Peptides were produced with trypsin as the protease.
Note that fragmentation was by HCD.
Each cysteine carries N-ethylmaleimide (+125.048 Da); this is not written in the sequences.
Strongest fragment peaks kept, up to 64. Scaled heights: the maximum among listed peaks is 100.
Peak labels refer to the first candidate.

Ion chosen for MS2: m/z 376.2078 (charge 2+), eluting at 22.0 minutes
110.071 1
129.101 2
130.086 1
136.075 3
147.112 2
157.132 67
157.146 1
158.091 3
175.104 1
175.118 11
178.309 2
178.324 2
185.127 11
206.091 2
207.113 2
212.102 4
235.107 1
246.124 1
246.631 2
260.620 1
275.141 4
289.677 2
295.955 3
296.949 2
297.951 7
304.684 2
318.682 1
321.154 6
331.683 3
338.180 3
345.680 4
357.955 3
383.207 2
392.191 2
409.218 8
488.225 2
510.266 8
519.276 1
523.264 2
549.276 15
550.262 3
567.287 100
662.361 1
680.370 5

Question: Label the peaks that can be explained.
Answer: 136.08 (immonium Y) | 157.13 (a2) | 158.09 (y1-NH3) | 175.12 (y1) | 185.13 (b2) | 207.11 (int. AY-CO) | 235.11 (int. AY) | 246.63 (y4-H2O++) | 275.14 (y5-H2O++) | 321.15 (y2-NH3) | 331.68 (y6-H2O++) | 338.18 (y2) | 392.19 (y3-NH3) | 409.22 (y3) | 510.27 (y4) | 549.28 (y5-H2O) | 550.26 (y5-NH3) | 567.29 (y5) | 662.36 (y6-H2O) | 680.37 (y6)

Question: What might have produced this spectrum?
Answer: ALGTAYR [99%]

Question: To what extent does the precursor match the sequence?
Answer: Calculated m/z: 376.2085; error: -1.8 ppm.